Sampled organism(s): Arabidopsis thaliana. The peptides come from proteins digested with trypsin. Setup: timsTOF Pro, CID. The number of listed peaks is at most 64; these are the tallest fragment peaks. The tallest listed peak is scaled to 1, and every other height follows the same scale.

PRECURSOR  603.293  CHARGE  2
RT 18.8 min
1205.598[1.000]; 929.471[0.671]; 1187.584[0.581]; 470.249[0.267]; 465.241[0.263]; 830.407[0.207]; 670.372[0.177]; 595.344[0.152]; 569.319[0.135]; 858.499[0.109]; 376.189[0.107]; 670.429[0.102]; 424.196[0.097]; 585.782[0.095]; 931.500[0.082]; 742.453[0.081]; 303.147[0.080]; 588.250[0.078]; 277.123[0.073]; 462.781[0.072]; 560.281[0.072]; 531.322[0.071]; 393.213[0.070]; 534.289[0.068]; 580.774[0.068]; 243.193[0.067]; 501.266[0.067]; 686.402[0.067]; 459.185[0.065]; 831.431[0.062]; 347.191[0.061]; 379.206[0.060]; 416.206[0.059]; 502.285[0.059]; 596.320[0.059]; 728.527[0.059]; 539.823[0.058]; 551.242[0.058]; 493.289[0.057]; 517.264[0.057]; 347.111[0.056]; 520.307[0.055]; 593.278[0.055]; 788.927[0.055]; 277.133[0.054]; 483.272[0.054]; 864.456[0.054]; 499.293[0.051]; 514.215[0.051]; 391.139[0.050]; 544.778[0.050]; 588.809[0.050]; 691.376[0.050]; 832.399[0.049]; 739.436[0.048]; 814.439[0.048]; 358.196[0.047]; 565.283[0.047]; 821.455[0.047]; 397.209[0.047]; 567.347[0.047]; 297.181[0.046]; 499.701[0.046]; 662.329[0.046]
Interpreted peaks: 470.249 y3; 569.319 y4; 670.372 y5; 830.407 y6; 929.471 y7; 465.241 y7(2+); 277.123 b2; 376.189 b3
Leading candidate: EFVC(+57.02)TVTH(+57.02)R
Certainty: more likely than not, 70%
Not ruled out: -